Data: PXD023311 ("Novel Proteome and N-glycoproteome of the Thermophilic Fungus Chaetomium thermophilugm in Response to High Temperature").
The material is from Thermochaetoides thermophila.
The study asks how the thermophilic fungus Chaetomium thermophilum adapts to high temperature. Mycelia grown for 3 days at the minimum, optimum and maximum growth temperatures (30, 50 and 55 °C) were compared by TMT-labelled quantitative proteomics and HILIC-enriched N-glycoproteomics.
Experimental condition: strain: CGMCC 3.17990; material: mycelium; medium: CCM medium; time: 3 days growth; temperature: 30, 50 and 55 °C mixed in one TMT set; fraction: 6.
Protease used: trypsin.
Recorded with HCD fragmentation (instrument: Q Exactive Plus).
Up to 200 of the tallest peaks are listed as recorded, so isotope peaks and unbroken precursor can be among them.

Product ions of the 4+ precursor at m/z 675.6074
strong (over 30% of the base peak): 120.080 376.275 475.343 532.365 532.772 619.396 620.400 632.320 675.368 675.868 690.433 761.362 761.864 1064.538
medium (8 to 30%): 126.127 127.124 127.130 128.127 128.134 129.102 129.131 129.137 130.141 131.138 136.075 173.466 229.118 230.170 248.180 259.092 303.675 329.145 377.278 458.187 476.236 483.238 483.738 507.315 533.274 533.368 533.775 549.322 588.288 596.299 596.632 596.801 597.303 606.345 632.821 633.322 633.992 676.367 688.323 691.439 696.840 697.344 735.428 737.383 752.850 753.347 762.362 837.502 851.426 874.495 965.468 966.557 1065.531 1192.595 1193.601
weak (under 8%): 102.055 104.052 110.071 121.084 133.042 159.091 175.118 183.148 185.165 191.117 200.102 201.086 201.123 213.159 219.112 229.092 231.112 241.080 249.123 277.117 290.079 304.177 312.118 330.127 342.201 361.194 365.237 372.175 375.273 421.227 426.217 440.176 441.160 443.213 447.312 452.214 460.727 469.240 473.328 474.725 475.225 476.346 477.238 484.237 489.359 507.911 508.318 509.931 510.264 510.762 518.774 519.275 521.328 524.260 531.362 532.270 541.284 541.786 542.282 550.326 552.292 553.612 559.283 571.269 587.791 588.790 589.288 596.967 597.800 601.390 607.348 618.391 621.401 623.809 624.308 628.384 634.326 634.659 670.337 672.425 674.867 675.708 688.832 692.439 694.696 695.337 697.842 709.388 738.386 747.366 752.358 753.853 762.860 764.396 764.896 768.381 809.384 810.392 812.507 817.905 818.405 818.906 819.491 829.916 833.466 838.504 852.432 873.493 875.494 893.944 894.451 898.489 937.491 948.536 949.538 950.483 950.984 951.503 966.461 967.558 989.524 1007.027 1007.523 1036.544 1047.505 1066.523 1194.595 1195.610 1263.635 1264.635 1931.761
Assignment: (tmt)-VYGM(cam)NNVQAEELVEFASGVK(tmt) [long shot]
Precursor neutral mass: 2698.400 Da
Fragment ions:
102.055,immonium E
104.052,immonium M
120.080,immonium F
121.084,immonium F isotope
126.127,reporter ion
127.124,reporter ion
127.130,reporter ion
128.127,reporter ion
128.134,reporter ion
129.131,reporter ion
129.137,reporter ion
130.141,reporter ion
131.138,reporter ion
136.075,immonium Y
185.165,int LV-CO
191.117,int FA-CO
200.102,int QA
201.086,int AE
201.123,int VE-CO
213.159,int LV
219.112,int FA
229.092,int NN
229.118,int VE
230.170,intact tag
241.080,int EE-H2O
249.123,int EF-CO
259.092,int EE
277.117,int EF
312.118,int AEE-H2O
329.145,int QAE
330.127,int AEE
342.201,int ELV
372.175,int EEL
376.275,y1
377.278,y1 isotope
443.213,int AEEL
458.187,int QAEE
475.343,y2
476.346,y2 isotope
521.328,a3
532.365,y3
533.368,y3 isotope
549.322,b3
550.326,b3 isotope
601.390,y4-H2O
619.396,y4
620.400,y4 isotope
621.401,y4 2nd isotope
672.425,y5-H2O
690.433,y5
691.439,y5 isotope
692.439,y5 2nd isotope
709.388,a4
737.383,b4
738.386,b4 isotope
819.491,y6-H2O
837.502,y6
838.504,y6 isotope
851.426,b5
852.432,b5 isotope
948.536,y7-H2O
949.538,y7-H2O isotope
965.468,b6
1036.544,a7
1047.505,b7-NH3
1064.538,b7
1192.595,b8
1193.601,b8 isotope
1194.595,b8 2nd isotope
1263.635,b9
1264.635,b9 isotope